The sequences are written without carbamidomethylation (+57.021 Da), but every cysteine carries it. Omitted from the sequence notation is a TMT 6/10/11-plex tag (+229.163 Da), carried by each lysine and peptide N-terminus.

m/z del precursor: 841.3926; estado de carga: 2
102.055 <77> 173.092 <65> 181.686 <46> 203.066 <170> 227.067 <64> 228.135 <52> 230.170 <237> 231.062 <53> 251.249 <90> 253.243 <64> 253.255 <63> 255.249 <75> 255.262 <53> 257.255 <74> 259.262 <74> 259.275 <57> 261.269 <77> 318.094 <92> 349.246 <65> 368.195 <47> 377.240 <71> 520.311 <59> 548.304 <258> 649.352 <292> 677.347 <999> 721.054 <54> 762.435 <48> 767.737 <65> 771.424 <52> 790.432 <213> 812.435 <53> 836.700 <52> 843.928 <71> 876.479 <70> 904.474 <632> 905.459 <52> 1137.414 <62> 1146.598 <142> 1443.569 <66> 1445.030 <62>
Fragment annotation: 377.240: b1, 548.304: b3, 677.347: b4, 790.432: b5, 904.474: b6, 1146.598: b8, 203.066: y2-H2O, 318.094: y3-H2O, 349.246: a1, 520.311: a3, 649.352: a4, 762.435: a5, 876.479: a6, 228.135: int. IN, 231.062: int. DD, 102.055: imm. E, 230.170: tag ion
Putative peptide: FGNEINLEAEDDS (99%)
Chemical formula: C68[13C]4H109N16[15N]O29; Mass error: +1.5 ppm; Protein match: Prefoldin subunit 4 (MGAL_10B009946, A0A8B6GKW9); Protein's organism: Mytilus galloprovincialis; Neutral mass: 1680.771 Da

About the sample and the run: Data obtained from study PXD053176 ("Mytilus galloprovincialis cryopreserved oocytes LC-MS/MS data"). Species: Mytilus galloprovincialis. Experimental condition: material: oocytes; multiplexed conditions: seawater control, DMSO 1.5 M, ethylene glycol 1.5 M, each cryoprotectant with flash freezing or monitored slow freezing; fraction: 1. Protein digestion was performed with trypsin. Data acquired on LTQ Orbitrap Elite.